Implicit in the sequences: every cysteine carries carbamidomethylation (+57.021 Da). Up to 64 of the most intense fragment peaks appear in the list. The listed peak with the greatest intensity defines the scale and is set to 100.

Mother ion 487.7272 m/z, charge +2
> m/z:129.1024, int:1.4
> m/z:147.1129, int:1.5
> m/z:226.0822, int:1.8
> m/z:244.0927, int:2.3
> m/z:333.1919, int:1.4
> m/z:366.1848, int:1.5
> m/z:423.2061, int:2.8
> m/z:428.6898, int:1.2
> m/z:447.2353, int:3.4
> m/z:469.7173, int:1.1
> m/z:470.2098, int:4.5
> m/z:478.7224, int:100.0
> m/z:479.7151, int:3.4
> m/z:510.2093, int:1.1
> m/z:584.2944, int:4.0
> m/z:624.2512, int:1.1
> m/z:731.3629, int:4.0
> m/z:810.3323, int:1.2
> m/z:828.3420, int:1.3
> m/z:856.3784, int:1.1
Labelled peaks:
mz,ion
147.1129,y1
333.1919,y2
447.2353,y3
584.2944,y4
731.3629,y5
366.1848,y5++
423.2061,y6++
244.0927,b2
828.3420,b6
129.1024,y1-H2O
226.0822,b2-H2O
510.2093,b4-H2O
624.2512,b5-H2O
810.3323,b6-H2O
478.7224,precursor-H2O++
Call: ENFHNWK
Confidence in the match: high
Modified residues: none
Monoisotopic mass: 973.4406 Da
Share of listed intensity explained: 92%
Backbone bonds with an ion: 6 of 6
Order not fixed by the main ion series: none

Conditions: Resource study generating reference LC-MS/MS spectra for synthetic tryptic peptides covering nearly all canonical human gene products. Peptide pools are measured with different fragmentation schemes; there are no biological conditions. The sample: run type: standard. The peptide ions were fragmented by HCD. No biological sample was used; the peptides were synthesised.